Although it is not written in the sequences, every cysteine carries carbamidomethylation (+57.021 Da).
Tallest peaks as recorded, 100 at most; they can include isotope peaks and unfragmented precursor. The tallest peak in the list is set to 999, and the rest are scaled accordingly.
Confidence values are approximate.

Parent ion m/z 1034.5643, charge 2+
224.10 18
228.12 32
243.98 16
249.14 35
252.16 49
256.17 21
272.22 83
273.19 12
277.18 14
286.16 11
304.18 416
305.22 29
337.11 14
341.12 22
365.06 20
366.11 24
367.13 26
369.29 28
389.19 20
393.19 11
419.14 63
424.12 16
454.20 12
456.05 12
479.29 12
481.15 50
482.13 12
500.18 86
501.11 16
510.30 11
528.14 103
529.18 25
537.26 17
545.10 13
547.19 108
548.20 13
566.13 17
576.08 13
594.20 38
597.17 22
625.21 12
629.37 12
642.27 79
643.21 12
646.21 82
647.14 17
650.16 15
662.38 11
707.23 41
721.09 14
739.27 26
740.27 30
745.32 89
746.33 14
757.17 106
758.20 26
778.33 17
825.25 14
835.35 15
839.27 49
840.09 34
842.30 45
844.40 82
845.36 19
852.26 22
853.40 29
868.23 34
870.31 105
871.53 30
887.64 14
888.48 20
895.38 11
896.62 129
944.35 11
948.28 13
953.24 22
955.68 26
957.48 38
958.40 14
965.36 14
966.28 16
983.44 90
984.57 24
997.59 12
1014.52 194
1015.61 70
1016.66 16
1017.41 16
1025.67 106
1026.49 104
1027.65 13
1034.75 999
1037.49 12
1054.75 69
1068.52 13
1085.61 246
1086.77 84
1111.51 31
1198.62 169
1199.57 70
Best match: YLGGHNDLLAGLVVVKDER (confidence 99%)
Mods: none | Elemental formula: C92H150N26O28 | Error: +1.3 ppm | Explained intensity: 56% | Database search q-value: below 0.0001 | Protein match: Cystathionine gamma-synthase/O-acetylhomoserine (thiol)-lyase (metI, O31631) | Residues: 198-216 | Protein's organism: Bacillus subtilis
Fragment matches: 249.14 = a2, 277.18 = b2, 286.16 = y2-H2O, 304.18 = y2, 419.14 = y3, 500.18 = a5, 528.14 = b5, 547.19 = y4, 548.20 = y4 isotope, 625.21 = b6-NH3, 642.27 = b6, 643.21 = b6 isotope, 646.21 = y5, 647.14 = y5 isotope, 739.27 = b7-H2O, 740.27 = b7-NH3, 745.32 = y6, 746.33 = y6 isotope, 757.17 = b7, 758.20 = b7 isotope, 842.30 = a8, 844.40 = y7, 845.36 = y7 isotope, 852.26 = b8-H2O, 868.23 = y16 2+, 870.31 = b8, 896.62 = y17 2+, 957.48 = y8, 958.40 = y8 isotope, 965.36 = b9-H2O, 983.44 = b9, 984.57 = b9 isotope, 1014.52 = y9, 1015.61 = y9 isotope, 1025.67 = prec-H2O 2+, 1037.49 = b10-NH3, 1068.52 = y10-NH3, 1085.61 = y10, 1086.77 = y10 isotope, 1111.51 = b11, 1198.62 = y11, 1199.57 = y11 isotope

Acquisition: Biological source: Bacillus subtilis subsp. subtilis NCIB 3610 = ATCC 6051 = DSM 10. Sample conditions: strain: NCIB 3610; material: pellicle biofilm cells; time: 32 h. Cleavage enzyme: trypsin. Fragmentation mode: HCD. Fragment m/z values are accurate only to about 0.5.